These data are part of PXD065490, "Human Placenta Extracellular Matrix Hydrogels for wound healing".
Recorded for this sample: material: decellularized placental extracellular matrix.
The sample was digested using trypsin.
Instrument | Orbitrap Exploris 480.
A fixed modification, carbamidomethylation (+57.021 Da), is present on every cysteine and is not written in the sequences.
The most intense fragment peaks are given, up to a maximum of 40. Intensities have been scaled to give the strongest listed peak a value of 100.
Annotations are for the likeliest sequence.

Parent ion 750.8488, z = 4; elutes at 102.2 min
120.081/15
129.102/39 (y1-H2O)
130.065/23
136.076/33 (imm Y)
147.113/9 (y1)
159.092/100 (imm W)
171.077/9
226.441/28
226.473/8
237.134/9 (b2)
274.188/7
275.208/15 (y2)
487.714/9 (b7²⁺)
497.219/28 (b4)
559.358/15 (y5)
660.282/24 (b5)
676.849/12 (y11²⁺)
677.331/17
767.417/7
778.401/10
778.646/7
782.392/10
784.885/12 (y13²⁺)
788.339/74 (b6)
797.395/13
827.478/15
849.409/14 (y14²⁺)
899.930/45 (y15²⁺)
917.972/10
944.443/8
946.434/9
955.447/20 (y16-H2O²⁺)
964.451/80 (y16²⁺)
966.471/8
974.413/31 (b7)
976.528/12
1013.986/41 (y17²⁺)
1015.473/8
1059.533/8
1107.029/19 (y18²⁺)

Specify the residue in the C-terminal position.
Lysine (K).

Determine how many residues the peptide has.
Residue count: 24.

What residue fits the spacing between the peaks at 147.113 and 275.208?
gap=128.095; residue=lysine (K); residue mass=128.095

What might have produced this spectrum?
HVEMYQWVETEESREYTEDGQVKK
Estimated confidence: 99%

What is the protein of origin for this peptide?
Transmembrane protein 43 (TMEM43, Q9BTV4), residues 118 to 141.

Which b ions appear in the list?
b2, b4, b5, b6 and b7.